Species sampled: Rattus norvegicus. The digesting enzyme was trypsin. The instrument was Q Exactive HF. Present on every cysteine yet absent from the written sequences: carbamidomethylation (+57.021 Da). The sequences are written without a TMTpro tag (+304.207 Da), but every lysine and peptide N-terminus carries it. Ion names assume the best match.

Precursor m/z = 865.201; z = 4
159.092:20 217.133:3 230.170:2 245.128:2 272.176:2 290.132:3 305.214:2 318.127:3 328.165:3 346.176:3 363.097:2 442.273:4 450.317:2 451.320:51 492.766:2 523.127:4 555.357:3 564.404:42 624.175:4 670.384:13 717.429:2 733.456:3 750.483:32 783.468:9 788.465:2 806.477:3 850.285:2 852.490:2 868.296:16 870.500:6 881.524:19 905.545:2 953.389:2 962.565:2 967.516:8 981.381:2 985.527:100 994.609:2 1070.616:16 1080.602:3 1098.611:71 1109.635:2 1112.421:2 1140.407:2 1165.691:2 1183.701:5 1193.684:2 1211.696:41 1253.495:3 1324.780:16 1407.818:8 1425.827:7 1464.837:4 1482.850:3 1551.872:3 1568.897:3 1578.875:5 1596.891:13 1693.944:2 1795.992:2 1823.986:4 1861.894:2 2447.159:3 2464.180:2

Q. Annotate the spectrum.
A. y1 (451.32), y2 (564.40), y3 (750.48), y4 (881.52), y5 (994.61), y6 (1109.64), y12 (1861.89), b1 (442.27), b2 (555.36), b3 (670.38), b4 (783.47), b5 (870.50), b6 (985.53), b7 (1098.61), b8 (1211.70), b9 (1324.78), b10 (1425.83), b11 (1482.85), b12 (1596.89), b13 (1693.94), b19 (2464.18), y3-NH3 (733.46), b5-H2O (852.49), b6-H2O (967.52), b7-H2O (1080.60), b8-H2O (1193.68), b10-H2O (1407.82), b11-H2O (1464.84), b12-H2O (1578.88), b14-NH3 (1823.99), b19-NH3 (2447.16), a7 (1070.62), a8 (1183.70), a12 (1568.90), internal-PF-CO (217.13), internal-PF (245.13), internal-MW-CO (290.13), internal-MW (318.13), internal-PFT-H2O (328.17), internal-PFT (346.18), internal-SCD (363.10), internal-CSCD (523.13), immonium W (159.09), whole tag (305.21)

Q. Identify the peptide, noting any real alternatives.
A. HLDLSDLILTGNPFTCSCDIMWLK
Assignment confidence: 99%

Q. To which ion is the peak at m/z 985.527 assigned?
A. m/z 985.527 represents b6, namely the first 6 residues (HLDLSD), charge 1+.

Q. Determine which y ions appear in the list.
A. y1, y2, y3, y4, y5, y6 and y12.